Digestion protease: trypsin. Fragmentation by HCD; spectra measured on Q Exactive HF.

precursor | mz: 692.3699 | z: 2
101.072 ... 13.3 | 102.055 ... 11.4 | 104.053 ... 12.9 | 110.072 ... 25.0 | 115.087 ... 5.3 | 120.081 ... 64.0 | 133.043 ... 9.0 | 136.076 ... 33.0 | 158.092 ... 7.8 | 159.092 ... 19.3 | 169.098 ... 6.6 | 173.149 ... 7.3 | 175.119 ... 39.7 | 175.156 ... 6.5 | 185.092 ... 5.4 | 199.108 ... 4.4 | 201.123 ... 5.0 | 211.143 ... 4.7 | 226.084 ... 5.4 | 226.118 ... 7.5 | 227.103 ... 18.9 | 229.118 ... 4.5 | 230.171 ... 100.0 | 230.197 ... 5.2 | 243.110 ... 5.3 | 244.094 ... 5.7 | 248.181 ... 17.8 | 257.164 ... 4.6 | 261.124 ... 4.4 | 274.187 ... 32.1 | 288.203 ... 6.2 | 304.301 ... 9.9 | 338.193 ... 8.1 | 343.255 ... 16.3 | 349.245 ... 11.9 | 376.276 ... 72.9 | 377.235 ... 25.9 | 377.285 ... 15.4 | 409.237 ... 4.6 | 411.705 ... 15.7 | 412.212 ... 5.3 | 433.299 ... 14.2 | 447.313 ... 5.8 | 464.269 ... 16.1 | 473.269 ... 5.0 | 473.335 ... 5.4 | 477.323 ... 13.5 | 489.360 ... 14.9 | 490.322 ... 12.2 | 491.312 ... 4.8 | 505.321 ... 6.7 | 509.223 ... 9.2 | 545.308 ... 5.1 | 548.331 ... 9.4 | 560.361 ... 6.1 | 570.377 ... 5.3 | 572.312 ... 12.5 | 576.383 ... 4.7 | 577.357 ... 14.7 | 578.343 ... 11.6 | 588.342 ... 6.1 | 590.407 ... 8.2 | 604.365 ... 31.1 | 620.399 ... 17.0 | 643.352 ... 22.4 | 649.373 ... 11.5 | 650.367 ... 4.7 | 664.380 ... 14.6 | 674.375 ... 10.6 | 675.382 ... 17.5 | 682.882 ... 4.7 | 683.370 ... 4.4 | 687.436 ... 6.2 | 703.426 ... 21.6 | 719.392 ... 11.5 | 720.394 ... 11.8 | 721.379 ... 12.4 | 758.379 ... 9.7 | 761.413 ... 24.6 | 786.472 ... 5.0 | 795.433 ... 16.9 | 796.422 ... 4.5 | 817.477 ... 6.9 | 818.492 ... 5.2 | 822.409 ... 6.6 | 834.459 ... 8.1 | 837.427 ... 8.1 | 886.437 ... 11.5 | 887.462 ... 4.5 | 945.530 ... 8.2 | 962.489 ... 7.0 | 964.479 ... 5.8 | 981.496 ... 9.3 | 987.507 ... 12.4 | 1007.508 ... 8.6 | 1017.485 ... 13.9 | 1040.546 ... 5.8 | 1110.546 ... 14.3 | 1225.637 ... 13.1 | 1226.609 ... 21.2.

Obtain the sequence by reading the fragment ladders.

The uncharged mass of the precursor at m/z 692.3699 (2+) is 1382.725 Da.

y ions in order from the C-terminus, measured from water plus a proton (19.018):
y1 175.119: +156.101 = R
y2 274.187: +99.068 = V
y? 1007.508: +733.321 = an open gap
Subtracting the last y ion from MH+: 376.22 = F with the terminal +229.16

b series, read from the N-terminus, starting from a proton (1.007):
b1 377.235: +376.228 = F with the terminal +229.16
b2 464.269: +87.034 = S
b4 664.380: +200.111 = a gap consistent with L/I + S, or T + V
b5 795.433: +131.053 = M
b6 981.496: +186.063 = W
b7 1110.546: +129.050 = E
The whole peptide (MH+ - H2O) lies 255.18 above the last b ion, matching a gap consistent with R + V

Partial sequence: (+229.16)-FS[200.111 Da]MWEVR.

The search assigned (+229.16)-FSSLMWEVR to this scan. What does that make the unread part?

200.111: SL, 200.116 by calculation
Calculated mass 1382.722 Da; observed 1382.725 Da.

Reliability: near certain
Peak identities: [(175.119, "y1"), (274.187, "y2"), (1007.508, "y8"), (377.235, "b1"), (464.269, "b2"), (664.380, "b4"), (795.433, "b5"), (981.496, "b6"), (1110.546, "b7"), (158.092, "y1-NH3"), (257.164, "y2-NH3"), (349.245, "a1"), (683.370, "precursor-H2O^2"), (102.055, "immonium E"), (104.053, "immonium M"), (120.081, "immonium F"), (159.092, "immonium W"), (230.171, "cleaved tag")]